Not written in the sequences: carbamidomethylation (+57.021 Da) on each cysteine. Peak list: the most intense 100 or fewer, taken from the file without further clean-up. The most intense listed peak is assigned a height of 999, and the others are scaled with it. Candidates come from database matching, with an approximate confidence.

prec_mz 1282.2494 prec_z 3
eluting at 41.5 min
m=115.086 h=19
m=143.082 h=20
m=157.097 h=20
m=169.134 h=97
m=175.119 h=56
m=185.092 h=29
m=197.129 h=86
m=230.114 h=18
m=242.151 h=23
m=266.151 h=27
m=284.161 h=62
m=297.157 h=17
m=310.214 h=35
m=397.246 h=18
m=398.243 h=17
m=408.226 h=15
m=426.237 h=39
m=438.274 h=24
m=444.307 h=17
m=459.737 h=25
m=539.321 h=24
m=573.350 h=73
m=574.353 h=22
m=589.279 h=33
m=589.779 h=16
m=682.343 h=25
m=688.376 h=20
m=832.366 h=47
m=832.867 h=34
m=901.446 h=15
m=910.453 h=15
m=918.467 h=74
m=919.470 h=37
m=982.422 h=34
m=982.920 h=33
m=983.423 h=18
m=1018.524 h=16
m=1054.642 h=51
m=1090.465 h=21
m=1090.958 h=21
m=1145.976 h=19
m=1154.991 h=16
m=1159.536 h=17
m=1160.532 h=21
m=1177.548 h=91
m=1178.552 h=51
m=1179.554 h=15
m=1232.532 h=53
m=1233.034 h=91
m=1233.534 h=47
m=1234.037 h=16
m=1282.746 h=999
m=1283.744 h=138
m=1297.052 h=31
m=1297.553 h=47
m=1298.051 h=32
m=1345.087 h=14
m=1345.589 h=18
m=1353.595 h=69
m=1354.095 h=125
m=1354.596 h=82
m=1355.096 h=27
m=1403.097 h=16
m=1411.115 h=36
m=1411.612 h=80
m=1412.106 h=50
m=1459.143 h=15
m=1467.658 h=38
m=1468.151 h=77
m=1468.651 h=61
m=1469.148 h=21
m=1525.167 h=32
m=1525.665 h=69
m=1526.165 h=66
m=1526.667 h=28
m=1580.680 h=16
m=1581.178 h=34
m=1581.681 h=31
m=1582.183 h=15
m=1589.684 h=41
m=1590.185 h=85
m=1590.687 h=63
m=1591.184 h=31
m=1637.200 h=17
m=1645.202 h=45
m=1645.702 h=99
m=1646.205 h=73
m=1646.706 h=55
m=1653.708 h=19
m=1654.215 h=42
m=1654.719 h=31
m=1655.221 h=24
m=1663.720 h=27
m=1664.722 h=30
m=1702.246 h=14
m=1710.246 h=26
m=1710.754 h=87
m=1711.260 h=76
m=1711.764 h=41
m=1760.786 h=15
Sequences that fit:
  AASPVLQEDIDIEGVQSEGQDNGAEDSGDTEDELRR, 0.99
Modifications: none; Monoisotopic mass: 3843.7155 Da; Intensity explained: 73%; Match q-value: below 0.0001; From protein: DNA repair protein XRCC1 (XRCC1, P18887); Protein positions: 459-494; Order taken from the database: P4-V5, G14-Q16, S17-E18, G19-D21, N22-D26, S27-D29, T30-E31, L34-R35
Marked peaks: 175.119 (y1), 444.307 (y3), 573.350 (y4), 688.376 (y5), 918.467 (y7), 459.737 (y7++), 1177.548 (y10), 589.279 (y10++), 1663.720 (y15), 832.366 (y15++), 982.422 (y18++), 1090.465 (y20++), 1232.532 (y23++), 1297.052 (y24++), 1353.595 (y25++), 1411.115 (y26++), 1467.658 (y27++), 1525.167 (y28++), 1589.684 (y29++), 1653.708 (y30++), 1710.246 (y31++), 143.082 (b2), 230.114 (b3), 426.237 (b5), 539.321 (b6), 901.446 (y7-NH3), 1159.536 (y10-H2O), 1160.532 (y10-NH3), 1145.976 (y21-NH3++), 1459.143 (y27-NH3++), 1580.680 (y29-H2O++), 1581.178 (y29-NH3++), 1645.202 (y30-NH3++), 408.226 (b5-H2O), 115.086 (a2), 398.243 (a5), 157.097 (int. GV), 169.134 (int. PV-CO), 185.092 (int. SP), 197.129 (int. PV), 242.151 (int. LQ), 266.151 (int. SPV-H2O), 284.161 (int. SPV), 310.214 (int. PVL), 397.246 (int. SPVL), 438.274 (int. PVLQ), 682.343 (int. PVLQED), 574.353 (y4 isotope), 589.779 (y10++ isotope), 832.867 (y15++ isotope), 919.470 (y7 isotope), 982.920 (y18++ isotope), 983.423 (y18++ 2nd isotope), 1090.958 (y20++ isotope), 1178.552 (y10 isotope), 1179.554 (y10 2nd isotope), 1233.034 (y23++ isotope), 1233.534 (y23++ 2nd isotope), 1234.037 (y23++ 3rd isotope), 1297.553 (y24++ isotope), 1298.051 (y24++ 2nd isotope), 1354.095 (y25++ isotope), 1354.596 (y25++ 2nd isotope), 1355.096 (y25++ 3rd isotope), 1411.612 (y26++ isotope), 1412.106 (y26++ 2nd isotope), 1468.151 (y27++ isotope), 1468.651 (y27++ 2nd isotope), 1469.148 (y27++ 3rd isotope), 1525.665 (y28++ isotope), 1526.165 (y28++ 2nd isotope), 1526.667 (y28++ 3rd isotope), 1581.681 (y29-NH3++ isotope), 1582.183 (y29-NH3++ 2nd isotope), 1590.185 (y29++ isotope), 1590.687 (y29++ 2nd isotope), 1591.184 (y29++ 3rd isotope), 1645.702 (y30-NH3++ isotope), 1646.205 (y30-NH3++ 2nd isotope), 1646.706 (y30-NH3++ 3rd isotope), 1654.215 (y30++ isotope), 1654.719 (y30++ 2nd isotope), 1655.221 (y30++ 3rd isotope), 1664.722 (y15 isotope), 1710.754 (y31++ isotope), 1711.260 (y31++ 2nd isotope), 1711.764 (y31++ 3rd isotope)

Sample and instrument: Material from Homo sapiens was analysed. Enzyme used for proteolysis: trypsin. Instrument: Orbitrap Fusion Lumos (fragmentation by HCD).